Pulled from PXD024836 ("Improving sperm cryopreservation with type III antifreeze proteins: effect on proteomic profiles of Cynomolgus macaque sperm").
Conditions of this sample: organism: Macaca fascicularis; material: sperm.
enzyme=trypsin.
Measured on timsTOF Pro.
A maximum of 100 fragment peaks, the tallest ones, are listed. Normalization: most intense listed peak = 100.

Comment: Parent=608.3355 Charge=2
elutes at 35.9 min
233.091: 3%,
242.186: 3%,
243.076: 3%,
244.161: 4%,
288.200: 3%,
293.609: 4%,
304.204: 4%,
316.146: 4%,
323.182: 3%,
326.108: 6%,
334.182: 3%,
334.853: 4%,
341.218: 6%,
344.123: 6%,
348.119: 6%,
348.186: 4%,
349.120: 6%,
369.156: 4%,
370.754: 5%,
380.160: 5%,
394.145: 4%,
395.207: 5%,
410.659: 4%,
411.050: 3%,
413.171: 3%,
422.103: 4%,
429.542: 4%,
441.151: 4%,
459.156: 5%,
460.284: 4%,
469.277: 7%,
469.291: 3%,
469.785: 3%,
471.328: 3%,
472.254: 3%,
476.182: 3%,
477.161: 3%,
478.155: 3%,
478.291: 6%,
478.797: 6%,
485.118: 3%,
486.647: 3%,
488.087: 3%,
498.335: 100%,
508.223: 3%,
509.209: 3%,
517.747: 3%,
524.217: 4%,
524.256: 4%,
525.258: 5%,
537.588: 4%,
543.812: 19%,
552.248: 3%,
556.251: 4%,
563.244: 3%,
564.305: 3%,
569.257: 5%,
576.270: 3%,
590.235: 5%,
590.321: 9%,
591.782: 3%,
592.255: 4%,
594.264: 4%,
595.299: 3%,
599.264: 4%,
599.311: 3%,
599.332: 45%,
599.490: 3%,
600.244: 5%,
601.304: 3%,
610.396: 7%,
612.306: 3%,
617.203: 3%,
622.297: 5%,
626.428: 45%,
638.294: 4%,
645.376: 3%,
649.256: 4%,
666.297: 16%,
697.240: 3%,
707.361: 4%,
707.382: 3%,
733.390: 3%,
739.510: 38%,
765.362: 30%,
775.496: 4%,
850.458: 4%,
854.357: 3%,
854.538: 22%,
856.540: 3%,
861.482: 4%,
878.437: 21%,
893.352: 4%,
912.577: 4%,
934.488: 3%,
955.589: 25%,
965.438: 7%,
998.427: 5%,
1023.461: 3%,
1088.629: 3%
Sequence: EMTDIKPILR
Certainty: 99%
Other contenders: none found
PTMs: none | Elemental formula: C53H94N14O16S | Mass error: -10.6 ppm | Share of listed intensity explained: 47% | Cleavages seen: 7 of 9 | Observed mass: 1214.656 Da | Peptide ends: one end was not made by the enzyme | Stretches of unproven order: P7-I8, L9-R10
Matched peaks: y2 +LR (288.200), y4 +PI (498.335), y5 +K (626.428), y6 +I (739.510), y7 +D (854.538), y8 +T (955.589), y8 2+ (478.291), y9 2+ +M (543.812), b4 (477.161), y8-H2O 2+ (469.291), y8-NH3 2+ (469.785), b2-H2O (243.076), b3-H2O (344.123), a2 (233.091), precursor-H2O 2+ (599.332), internal IK (242.186), internal MTD (348.119), y8 2+ isotope (478.797)